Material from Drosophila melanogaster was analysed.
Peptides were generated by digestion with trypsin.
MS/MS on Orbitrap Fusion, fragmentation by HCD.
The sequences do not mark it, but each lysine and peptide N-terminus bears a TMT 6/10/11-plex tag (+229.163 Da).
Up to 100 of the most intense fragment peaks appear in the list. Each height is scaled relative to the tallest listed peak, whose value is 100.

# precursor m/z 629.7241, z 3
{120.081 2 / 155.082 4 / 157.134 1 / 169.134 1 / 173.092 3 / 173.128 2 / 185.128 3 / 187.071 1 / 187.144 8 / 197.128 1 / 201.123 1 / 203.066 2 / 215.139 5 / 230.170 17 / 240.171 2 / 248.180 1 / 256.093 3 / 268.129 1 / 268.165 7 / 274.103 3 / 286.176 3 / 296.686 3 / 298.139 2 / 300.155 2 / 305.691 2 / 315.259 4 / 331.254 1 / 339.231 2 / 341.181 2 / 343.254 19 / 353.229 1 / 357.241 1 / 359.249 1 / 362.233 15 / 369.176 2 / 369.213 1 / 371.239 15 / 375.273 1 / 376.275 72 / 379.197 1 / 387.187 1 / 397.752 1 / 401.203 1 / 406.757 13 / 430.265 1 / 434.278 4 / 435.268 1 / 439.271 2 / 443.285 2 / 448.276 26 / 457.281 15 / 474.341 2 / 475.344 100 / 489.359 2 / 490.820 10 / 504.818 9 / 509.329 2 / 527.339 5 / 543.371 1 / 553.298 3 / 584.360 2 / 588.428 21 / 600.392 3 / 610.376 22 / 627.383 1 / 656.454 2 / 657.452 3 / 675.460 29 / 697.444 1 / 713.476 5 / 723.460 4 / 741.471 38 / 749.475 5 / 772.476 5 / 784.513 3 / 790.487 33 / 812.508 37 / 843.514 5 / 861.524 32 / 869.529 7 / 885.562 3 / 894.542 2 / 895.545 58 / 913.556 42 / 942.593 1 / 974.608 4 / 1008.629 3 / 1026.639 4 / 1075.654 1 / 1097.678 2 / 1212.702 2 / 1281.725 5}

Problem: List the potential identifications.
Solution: LPSTLATIADSLVK (confidence 99%)

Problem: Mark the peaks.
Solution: 155.082: int. AT-H2O, 157.134: int. LA-CO, 173.092: int. AT, 173.128: int. SL-CO, 185.128: int. LA, 187.071: int. AD, 187.144: int. TL-CO, 197.128: int. TL-H2O, 201.123: int. SL, 203.066: int. DS, 215.139: int. TL, 230.170: whole tag, 256.093: int. ADS-H2O, 268.165: int. TLA-H2O, 274.103: int. ADS, 286.176: int. TLA, 300.155: int. IAD, 315.259: a1, 343.254: b1, 359.249: y1-NH3, 376.275: y1, 387.187: int. IADS, 401.203: int. TIAD, 475.344: y2, 509.329: b3-H2O, 527.339: b3, 588.428: y3, 610.376: b4-H2O, 657.452: y4-H2O, 675.460: y4, 713.476: a5, 723.460: b5-H2O, 741.471: b5, 772.476: y5-H2O, 784.513: a6, 790.487: y5, 812.508: b6, 843.514: y6-H2O, 861.524: y6, 885.562: a7, 895.545: b7-H2O, 913.556: b7, 974.608: y7, 1008.629: b8-H2O, 1026.639: b8, 1075.654: y8, 1097.678: b9, 1212.702: b10, 1281.725: b11-H2O